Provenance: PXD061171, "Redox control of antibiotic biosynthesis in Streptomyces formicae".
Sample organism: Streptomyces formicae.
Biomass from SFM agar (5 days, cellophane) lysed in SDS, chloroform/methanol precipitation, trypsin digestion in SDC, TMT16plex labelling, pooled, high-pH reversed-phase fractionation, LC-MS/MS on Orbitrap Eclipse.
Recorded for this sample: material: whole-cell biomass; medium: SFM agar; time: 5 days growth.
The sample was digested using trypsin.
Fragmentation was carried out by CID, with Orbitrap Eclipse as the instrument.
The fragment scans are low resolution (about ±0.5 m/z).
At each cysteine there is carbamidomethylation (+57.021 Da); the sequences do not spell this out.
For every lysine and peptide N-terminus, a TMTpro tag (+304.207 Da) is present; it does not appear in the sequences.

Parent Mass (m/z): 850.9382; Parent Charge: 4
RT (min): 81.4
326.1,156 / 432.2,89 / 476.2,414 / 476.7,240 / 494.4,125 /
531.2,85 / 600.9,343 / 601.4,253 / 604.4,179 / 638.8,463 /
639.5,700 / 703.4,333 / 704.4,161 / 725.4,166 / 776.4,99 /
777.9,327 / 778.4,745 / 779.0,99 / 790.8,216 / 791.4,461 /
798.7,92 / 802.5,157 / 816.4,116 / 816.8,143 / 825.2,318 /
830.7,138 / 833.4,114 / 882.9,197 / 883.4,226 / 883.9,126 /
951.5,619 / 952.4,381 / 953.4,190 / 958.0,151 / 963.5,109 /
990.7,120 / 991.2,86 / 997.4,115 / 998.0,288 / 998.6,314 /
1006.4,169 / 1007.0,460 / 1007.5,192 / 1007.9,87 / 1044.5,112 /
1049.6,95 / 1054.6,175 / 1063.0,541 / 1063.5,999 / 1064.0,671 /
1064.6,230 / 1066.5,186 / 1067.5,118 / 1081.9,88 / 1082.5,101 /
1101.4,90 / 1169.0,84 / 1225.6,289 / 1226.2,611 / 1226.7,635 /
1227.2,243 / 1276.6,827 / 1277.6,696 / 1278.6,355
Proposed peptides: {"ALDVVNAGRPPCPLCSLPLDPEGHVCPR": "99%"}
Modified residues: only the fixed ones; Molecular formula: C140[13C]7H239N41[15N]2O43S3; Calculated monoisotopic mass: 3399.7175 Da; Residues the ladder does not order: A1-D3, N6-G8, P10-C12, P13-L14, P18-L19, P21-E22, G23-H24, C26-R28
Fragment matches: 432.2 -> y3; 476.2 -> y8++; 531.2 -> y4; 600.9 -> b9++; 604.4 -> b3; 638.8 -> y11++; 703.4 -> b4; 704.4 -> b4 isotope; 725.4 -> y6; 778.4 -> b12++; 802.5 -> b5; 883.4 -> b14++; 951.5 -> y8; 952.4 -> y8 isotope; 963.5 -> b15++; 990.7 -> b25+++; 1007.0 -> b16++; 1044.5 -> b8; 1063.5 -> b17++; 1066.5 -> y9; 1067.5 -> y9 isotope; 1101.4 -> y19++; 1225.6 -> b20++; 1276.6 -> y11; 1277.6 -> y11 isotope